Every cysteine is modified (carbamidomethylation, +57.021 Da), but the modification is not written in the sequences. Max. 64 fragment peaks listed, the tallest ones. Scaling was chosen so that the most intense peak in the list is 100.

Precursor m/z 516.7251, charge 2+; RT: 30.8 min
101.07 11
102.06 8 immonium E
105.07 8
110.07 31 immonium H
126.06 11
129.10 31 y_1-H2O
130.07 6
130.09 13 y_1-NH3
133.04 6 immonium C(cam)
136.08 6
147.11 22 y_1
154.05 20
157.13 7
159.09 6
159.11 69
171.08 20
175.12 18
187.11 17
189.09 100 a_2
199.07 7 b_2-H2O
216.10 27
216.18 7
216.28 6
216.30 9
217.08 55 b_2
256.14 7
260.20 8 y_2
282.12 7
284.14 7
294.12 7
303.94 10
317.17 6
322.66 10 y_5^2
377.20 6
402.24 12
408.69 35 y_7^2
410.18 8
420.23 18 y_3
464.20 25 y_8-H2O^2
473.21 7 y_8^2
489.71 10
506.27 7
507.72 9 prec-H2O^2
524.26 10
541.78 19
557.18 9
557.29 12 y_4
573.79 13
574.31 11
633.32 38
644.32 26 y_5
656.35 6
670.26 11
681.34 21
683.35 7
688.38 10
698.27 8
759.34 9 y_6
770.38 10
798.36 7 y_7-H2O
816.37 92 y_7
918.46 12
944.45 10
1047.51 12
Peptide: SEGDSHCLK
Match probability: 99%
Modified residues: only the fixed ones
Elemental formula: C40H65N13O17S
Monoisotopic mass: 1031.4342 Da
Error: +1.4 ppm
Intensity explained: 50%
Cleavages seen: 8 of 8
Protein match: Mucin-2 (Muc2, Q80Z19)
Position in protein: 680-688
Species: Mus musculus
Precursor neutral mass: 1031.436 Da
Termini: one end was not made by the enzyme
Residues whose order the peaks leave open: none

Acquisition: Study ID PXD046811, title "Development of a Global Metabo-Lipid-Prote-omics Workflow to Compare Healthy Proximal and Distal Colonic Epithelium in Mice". organism=Mus musculus. Experimental condition: genotype: wild type; health: healthy. Proteins were proteolysed with trypsin. Instrument and fragmentation method: Q Exactive HF-X, HCD.